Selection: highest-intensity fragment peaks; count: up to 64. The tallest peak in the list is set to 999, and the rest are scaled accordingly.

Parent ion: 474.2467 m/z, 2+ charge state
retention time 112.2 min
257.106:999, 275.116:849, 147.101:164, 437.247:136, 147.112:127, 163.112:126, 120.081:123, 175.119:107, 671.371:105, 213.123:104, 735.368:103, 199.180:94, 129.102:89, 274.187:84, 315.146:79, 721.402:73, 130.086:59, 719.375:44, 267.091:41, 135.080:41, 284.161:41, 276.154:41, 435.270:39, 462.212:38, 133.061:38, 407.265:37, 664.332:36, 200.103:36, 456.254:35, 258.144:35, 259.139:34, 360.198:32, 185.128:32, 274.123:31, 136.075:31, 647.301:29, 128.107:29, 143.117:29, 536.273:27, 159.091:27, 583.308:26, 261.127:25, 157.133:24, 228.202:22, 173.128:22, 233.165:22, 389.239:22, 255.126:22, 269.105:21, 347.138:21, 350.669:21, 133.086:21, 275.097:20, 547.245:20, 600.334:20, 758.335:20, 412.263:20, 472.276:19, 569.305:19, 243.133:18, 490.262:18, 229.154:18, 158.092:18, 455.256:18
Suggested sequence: (ac)-GIAQM(ox)LEK - 0.40
Measured neutral mass: 946.479 Da
Fragment ions:
- 129.10: y1-H2O
- 130.09: y1-NH3
- 147.11: y1
- 185.13: a2
- 213.12: b2
- 258.14: y2-H2O
- 276.15: y2
- 284.16: b3
- 389.24: y3
- 472.28: y4-CH4SO
- 536.27: y4
- 600.33: y5-CH4SO
- 647.30: y5-NH3
- 664.33: y5
- 671.37: y6-CH4SO
- 735.37: y6

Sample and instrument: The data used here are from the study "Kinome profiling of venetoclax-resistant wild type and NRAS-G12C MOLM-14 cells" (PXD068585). organism=Homo sapiens. The study asks how acute myeloid leukemia cells become resistant to venetoclax and gilteritinib, with RAS pathway stimulation as the suspected cause. Kinome profiling by multiplexed kinase inhibitor bead enrichment compared MOLM-14 cells with wild type or G12C-mutant NRAS, either treatment-naive or venetoclax resistant. Sample conditions: strain: MOLM-14; material: cells; genotype: NRAS G12C; extract: multiplexed kinase inhibitor bead enrichment. The proteins underwent trypsin digestion. Fragment spectra were generated by HCD and measured on Q Exactive HF.